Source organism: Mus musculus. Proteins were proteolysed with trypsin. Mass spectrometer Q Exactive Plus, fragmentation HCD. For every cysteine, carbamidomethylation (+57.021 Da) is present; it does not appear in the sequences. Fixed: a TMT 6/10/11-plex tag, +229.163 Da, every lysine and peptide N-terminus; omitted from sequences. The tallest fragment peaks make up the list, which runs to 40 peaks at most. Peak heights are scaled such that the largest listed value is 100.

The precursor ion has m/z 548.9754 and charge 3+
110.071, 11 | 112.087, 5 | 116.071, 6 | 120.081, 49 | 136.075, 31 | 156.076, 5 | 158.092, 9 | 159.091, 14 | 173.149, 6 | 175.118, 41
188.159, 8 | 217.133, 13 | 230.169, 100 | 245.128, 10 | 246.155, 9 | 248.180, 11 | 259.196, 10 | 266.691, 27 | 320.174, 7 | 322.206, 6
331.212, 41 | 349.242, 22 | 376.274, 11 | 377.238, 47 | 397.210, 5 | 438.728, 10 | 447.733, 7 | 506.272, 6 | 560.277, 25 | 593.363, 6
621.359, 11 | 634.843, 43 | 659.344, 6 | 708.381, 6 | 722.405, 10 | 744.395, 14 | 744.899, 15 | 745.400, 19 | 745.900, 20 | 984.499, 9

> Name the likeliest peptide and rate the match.
FPFTFDEKR
Assignment confidence: 0.99

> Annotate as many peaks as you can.
230.17 whole tag | 120.08 imm(F) | 377.24 b1 | 634.84 y8++ | 331.21 y3++ | 175.12 y1 | 266.69 y2++ | 349.24 a1 | 217.13 internal PF-CO | 621.36 b3 | 722.41 b4 | 245.13 internal PF | 158.09 y1-NH3 | 984.50 b6 | 593.36 a3 | 322.21 y3-H2O++ | 112.09 imm(R-NH3)

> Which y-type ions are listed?
y1, y2, y3 and y8.

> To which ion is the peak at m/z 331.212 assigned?
m/z: 331.212 | Ion: y3++ | Description: the last 3 residues (EKR), charge 2+

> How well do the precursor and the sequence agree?
-2.0 ppm, based on a calculated m/z of 548.9765.

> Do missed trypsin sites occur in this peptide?
1: after K8.